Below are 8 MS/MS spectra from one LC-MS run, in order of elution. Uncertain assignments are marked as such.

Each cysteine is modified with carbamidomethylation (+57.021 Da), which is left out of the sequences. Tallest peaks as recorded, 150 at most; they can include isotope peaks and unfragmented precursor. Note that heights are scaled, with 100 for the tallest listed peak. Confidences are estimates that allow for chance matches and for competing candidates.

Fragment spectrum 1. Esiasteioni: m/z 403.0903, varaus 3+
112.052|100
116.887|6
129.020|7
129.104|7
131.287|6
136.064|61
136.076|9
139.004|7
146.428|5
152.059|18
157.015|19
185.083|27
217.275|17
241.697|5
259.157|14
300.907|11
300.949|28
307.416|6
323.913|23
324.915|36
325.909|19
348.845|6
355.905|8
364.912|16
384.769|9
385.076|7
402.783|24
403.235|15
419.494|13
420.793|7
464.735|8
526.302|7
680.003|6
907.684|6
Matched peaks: -
Putative peptide: no confident match

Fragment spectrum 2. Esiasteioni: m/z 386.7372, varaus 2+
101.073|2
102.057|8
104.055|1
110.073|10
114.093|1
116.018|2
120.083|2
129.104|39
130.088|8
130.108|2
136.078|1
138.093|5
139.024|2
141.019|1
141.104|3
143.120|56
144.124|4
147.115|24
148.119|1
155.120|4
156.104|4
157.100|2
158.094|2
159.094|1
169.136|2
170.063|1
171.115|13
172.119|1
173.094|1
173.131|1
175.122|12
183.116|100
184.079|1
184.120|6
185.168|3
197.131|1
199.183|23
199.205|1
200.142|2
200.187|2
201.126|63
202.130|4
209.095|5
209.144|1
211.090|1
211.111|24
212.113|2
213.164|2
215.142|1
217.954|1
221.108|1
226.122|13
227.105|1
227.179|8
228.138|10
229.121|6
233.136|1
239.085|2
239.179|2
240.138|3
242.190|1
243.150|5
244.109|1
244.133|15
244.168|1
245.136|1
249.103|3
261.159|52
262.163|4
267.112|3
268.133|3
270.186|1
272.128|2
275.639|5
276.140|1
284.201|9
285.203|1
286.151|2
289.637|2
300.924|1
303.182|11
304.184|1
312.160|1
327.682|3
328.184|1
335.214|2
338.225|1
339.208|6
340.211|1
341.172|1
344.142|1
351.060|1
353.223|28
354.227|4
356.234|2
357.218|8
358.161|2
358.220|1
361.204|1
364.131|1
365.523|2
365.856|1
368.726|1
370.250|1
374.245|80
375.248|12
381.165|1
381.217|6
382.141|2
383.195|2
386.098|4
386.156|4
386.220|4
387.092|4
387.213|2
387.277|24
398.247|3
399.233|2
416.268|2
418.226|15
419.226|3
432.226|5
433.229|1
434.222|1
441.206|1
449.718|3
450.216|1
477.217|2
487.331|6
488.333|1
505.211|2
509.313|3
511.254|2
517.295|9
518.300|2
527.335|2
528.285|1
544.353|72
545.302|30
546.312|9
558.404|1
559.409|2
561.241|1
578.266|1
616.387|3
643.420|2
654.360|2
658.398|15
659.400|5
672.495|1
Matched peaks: 102.057 (a1), 129.104 (y1-18), 130.088 (y1-17), 130.108 (y1-18 13C), 143.120 (GI-28 internal), 144.124 (GI-28 internal 13C), 147.115 (y1), 148.119 (y1 13C), 157.100 (VG internal), 171.115 (GI internal), 172.119 (GI internal 13C), 199.183 (IL-28 internal), 200.142 (LN-28 internal), 200.187 (IL-28 internal 13C), 201.126 (a2), 202.130 (a2 13C), 211.111 (b2-18), 212.113 (b2-18 13C), 227.179 (IL internal), 228.138 (LN internal), 229.121 (b2), 243.150 (y2-18), 244.133 (y2-17), 244.168 (y4^2), 245.136 (y2-17 13C), 261.159 (y2), 262.163 (y2 13C), 268.133 (b3-18), 270.186 (VGI internal), 284.201 (GIL internal), 285.203 (GIL internal 13C), 356.234 (y3-18), 357.218 (y3-17), 358.220 (y3-17 13C), 374.245 (y3), 375.248 (y3 13C), 381.217 (b4-18), 398.247 (GILN internal), 399.233 (b4), 487.331 (y4), 488.333 (y4 13C), 544.353 (y5), 643.420 (y6)
Putative peptide: EVGILNK
Confidence: 95%
Modified residues: none | Intensity explained: 56% | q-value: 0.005 | Protein's organism: Carnobacterium divergens | Stretches of unproven order: none

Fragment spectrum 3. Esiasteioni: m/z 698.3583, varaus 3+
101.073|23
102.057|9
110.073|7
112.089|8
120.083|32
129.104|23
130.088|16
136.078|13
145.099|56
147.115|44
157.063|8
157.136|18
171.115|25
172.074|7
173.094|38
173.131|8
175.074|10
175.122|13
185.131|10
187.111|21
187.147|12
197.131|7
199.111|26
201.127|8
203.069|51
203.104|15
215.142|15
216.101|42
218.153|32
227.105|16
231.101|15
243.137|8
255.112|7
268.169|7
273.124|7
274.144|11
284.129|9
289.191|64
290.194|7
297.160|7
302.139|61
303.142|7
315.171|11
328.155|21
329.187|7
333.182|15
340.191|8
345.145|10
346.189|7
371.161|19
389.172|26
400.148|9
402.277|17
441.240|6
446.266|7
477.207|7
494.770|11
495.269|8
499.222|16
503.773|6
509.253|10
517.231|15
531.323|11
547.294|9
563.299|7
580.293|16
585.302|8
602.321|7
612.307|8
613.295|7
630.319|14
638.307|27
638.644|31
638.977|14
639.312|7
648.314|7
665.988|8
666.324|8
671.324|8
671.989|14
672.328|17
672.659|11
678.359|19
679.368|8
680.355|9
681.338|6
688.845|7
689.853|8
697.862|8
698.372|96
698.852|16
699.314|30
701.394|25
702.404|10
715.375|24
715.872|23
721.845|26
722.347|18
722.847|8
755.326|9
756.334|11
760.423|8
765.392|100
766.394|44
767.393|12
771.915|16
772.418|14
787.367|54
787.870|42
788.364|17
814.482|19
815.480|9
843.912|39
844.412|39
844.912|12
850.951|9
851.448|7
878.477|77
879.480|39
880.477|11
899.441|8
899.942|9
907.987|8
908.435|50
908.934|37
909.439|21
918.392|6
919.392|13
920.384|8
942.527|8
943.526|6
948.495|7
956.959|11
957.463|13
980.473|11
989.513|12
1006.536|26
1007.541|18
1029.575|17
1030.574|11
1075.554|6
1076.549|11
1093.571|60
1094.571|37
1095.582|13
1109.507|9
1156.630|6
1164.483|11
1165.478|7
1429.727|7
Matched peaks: -
Putative peptide: none found

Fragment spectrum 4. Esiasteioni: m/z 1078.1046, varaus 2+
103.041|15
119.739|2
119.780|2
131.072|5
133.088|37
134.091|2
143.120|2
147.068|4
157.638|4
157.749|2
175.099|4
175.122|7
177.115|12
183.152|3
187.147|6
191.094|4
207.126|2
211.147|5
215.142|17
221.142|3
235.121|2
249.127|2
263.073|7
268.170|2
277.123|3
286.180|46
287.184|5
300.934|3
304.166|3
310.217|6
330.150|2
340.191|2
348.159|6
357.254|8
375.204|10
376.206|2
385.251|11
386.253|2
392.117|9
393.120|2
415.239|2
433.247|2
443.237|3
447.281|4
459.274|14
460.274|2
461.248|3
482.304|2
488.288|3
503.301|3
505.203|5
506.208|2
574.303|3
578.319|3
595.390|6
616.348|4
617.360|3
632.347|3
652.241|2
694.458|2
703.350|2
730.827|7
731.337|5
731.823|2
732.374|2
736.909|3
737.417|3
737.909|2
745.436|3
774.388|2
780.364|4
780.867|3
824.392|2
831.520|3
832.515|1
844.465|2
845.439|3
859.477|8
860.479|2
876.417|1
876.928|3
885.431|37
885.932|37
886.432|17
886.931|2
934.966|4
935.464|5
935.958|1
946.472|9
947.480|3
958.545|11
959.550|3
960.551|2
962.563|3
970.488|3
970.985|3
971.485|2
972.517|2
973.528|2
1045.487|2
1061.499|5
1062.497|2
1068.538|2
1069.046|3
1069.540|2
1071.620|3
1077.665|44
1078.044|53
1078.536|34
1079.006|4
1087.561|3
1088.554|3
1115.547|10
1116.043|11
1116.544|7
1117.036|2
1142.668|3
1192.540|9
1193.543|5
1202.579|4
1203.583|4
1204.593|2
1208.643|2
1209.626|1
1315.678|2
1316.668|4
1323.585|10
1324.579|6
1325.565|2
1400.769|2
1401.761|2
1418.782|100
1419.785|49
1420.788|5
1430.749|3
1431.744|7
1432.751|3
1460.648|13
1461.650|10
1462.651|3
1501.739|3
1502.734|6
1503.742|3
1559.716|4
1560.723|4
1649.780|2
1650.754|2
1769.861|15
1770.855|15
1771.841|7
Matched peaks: -
Putative peptide: no confident match

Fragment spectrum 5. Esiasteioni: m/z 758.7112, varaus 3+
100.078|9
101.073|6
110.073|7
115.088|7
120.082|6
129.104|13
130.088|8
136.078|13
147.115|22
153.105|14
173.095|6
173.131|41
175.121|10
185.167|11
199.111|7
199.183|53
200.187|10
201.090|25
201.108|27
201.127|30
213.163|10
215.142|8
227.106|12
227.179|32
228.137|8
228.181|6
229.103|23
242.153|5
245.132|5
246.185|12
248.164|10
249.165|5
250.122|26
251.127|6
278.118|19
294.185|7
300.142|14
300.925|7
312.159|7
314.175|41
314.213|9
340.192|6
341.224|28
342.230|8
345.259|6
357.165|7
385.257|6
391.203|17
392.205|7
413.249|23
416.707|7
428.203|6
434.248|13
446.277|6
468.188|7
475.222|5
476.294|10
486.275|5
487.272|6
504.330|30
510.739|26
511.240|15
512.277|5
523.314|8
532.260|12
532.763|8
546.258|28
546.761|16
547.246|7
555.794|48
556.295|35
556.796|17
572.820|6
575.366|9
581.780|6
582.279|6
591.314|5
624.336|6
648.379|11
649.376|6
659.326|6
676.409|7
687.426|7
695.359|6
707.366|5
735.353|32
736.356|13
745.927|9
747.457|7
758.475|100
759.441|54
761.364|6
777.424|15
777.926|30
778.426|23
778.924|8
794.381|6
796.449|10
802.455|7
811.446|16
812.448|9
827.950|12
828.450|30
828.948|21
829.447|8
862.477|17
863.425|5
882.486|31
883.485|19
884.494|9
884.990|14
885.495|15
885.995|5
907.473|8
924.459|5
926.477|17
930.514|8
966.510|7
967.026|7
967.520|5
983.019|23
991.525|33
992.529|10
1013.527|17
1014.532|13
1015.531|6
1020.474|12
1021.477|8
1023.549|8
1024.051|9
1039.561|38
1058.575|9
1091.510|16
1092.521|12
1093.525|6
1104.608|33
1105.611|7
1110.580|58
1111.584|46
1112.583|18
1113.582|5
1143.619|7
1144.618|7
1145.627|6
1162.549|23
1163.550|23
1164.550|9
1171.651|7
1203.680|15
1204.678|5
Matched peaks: -
Putative peptide: unknown

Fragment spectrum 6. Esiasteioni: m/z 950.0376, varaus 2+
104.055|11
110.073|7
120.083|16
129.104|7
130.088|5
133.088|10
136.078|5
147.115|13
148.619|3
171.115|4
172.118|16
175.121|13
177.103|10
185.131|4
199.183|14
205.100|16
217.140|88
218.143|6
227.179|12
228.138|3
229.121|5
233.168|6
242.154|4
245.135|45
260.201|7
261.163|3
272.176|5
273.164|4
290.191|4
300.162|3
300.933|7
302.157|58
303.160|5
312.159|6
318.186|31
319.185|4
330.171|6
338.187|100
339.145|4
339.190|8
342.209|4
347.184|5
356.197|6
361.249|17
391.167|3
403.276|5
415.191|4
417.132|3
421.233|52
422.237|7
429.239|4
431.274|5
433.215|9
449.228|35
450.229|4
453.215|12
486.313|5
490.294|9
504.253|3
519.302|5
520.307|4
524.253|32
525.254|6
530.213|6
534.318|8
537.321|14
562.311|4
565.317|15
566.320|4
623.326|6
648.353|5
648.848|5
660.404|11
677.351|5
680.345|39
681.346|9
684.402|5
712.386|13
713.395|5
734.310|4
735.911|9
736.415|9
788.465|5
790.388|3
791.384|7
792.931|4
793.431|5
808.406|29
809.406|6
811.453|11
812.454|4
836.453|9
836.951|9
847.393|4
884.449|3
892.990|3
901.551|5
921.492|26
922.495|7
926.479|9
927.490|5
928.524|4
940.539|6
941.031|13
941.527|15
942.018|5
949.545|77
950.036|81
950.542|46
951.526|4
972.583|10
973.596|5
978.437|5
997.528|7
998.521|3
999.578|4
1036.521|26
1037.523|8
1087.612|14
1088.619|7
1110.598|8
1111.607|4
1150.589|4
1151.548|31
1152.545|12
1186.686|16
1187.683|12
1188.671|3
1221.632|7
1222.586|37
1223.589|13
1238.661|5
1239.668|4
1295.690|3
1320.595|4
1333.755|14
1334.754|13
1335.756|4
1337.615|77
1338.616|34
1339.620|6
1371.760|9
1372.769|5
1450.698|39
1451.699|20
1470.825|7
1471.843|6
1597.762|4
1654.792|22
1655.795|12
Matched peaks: 110.073 (Imm-H), 120.083 (Imm-F), 129.104 (y1-18), 130.088 (y1-17), 147.115 (y1), 199.183 (a2), 227.179 (b2), 260.201 (y2), 300.162 (DAL internal), 339.145 (SNH internal), 361.249 (y3), 433.215 (FVDA internal), 490.294 (y4), 537.321 (a5), 565.317 (b5), 566.320 (b5 13C), 648.353 (b12^2), 660.404 (y6), 712.386 (b6), 713.395 (b6 13C), 735.911 (y13^2), 736.415 (y13^2 13C), 788.465 (y7), 792.931 (y14^2), 793.431 (y14^2 13C), 811.453 (b7), 812.454 (b7 13C), 836.453 (y15^2), 836.951 (y15^2 13C), 892.990 (y16^2), 901.551 (y8), 926.479 (b8), 927.490 (b8 13C), 940.539 (p-18^2), 941.031 (p-17^2), 941.527 (p-17^2 13C), 972.583 (y9), 997.528 (b9), 1087.612 (y10), 1088.619 (y10 13C), 1110.598 (b10), 1111.607 (b10 13C), 1186.686 (y11), 1187.683 (y11 13C), 1221.632 (b11-17), 1238.661 (b11), 1239.668 (b11 13C), 1295.690 (b12), 1333.755 (y12), 1334.754 (y12 13C), 1335.756 (y12 13C2), 1470.825 (y13)
Putative peptide: ILSNHFVDALQGLETLK as its M+1 isotope
Confidence: 90%
Modified residues: none | Intensity explained: 23% | Stretches of unproven order: none
Probably mixed in: MIGFIDADDIQGVADYR/2 at m/z 949.96, with 175.121 (y1), 245.135 (b2), 302.157 (b3), 338.187 (y2), 449.228 (b4), 453.215 (y3), 524.253 (y4), 562.311 (b5), 623.326 (y5), 680.345 (y6), 808.406 (y7), 921.492 (y8), 978.437 (b9), 1036.521 (y9), 1151.548 (y10), 1222.586 (y11), 1337.615 (y12), 1450.698 (y13), 1597.762 (y14), 1654.792 (y15)

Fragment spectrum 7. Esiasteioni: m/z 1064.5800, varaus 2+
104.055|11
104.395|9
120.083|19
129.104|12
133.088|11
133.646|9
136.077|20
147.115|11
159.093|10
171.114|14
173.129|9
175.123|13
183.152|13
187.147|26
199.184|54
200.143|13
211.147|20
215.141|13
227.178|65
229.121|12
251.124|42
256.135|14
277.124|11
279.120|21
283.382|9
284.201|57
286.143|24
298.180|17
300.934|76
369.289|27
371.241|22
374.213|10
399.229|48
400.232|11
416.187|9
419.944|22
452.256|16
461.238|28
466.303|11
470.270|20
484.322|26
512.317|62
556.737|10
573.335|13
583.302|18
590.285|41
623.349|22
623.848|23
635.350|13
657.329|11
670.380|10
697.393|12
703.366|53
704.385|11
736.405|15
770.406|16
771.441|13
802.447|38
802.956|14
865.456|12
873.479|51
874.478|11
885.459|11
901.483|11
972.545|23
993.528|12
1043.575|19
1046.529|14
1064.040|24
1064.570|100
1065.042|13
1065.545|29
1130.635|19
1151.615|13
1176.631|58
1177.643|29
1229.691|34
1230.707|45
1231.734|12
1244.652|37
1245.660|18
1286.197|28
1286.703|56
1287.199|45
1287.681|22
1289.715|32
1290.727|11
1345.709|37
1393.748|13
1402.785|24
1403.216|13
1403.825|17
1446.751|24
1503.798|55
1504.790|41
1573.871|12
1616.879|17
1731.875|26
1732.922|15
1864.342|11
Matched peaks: -
Putative peptide: none found
Part of the spectrum fits: IIGIDLGTTNSAVAVLEGGEAK/2 at m/z 1064.59, with 461.238 (y5), 703.366 (y7), 1043.575 (y11), 1244.652 (y13), 1446.751 (y15), 1731.875 (y18)

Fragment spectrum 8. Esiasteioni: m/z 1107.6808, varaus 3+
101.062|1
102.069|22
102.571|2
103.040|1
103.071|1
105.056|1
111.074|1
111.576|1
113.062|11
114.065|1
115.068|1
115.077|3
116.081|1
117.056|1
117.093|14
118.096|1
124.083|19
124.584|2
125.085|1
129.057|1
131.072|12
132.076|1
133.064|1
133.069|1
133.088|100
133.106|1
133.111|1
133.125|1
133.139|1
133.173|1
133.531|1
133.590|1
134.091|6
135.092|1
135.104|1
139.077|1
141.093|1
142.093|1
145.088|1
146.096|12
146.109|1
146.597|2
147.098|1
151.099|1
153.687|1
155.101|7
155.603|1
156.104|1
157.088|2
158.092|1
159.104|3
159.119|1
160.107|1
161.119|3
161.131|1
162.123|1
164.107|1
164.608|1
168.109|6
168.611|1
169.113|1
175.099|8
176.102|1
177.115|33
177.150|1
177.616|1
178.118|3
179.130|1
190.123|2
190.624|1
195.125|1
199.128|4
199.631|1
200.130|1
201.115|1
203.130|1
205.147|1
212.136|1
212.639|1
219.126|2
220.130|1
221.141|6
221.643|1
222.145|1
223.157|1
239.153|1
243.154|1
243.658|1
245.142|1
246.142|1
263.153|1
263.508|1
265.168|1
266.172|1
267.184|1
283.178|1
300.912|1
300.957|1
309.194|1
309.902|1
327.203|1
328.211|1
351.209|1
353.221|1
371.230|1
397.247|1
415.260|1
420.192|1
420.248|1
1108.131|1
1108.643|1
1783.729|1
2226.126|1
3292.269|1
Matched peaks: -
Putative peptide: no peptide assigned

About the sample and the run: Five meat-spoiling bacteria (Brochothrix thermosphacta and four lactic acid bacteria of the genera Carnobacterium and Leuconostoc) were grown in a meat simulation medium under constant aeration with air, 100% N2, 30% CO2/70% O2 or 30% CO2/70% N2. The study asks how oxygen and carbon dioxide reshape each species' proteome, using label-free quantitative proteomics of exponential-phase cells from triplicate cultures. Sample conditions: material: bacterial cells; medium: meat simulation medium; time: exponential growth phase. Cleaved with trypsin. Precursors were fragmented using HCD; instrument: Q Exactive HF-X.